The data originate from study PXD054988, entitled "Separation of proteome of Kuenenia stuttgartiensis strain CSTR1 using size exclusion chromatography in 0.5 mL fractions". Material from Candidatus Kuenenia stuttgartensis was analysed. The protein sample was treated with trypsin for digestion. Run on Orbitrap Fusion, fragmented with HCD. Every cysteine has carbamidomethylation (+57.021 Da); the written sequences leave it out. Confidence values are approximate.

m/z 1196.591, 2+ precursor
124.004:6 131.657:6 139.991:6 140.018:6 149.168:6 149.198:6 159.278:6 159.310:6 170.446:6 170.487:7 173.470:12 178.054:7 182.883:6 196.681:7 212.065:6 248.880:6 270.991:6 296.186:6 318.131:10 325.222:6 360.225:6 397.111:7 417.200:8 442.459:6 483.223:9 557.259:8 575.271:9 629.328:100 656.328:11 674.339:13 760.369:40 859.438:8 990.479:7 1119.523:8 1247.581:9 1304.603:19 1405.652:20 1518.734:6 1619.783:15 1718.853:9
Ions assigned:
m/z 360.225: y3
m/z 629.328: y6
m/z 760.369: y7
m/z 859.438: y8
m/z 990.479: y9
m/z 1119.523: y10
m/z 1247.581: y12
m/z 1304.603: y13
m/z 1405.652: y14
m/z 1518.734: y15
m/z 1619.783: y16
m/z 1718.853: y17
m/z 318.131: b3
m/z 417.200: b4
m/z 575.271: b6
m/z 674.339: b7
m/z 557.259: b6-18
m/z 656.328: b7-18
m/z 483.223: int(PGDNV)
Ranking:
- TTDVTGVVTLTGGAEMVMPGDNVK	99%
Modifications: none
Formula: C100H170N26O37S2
Share of listed intensity explained: 70%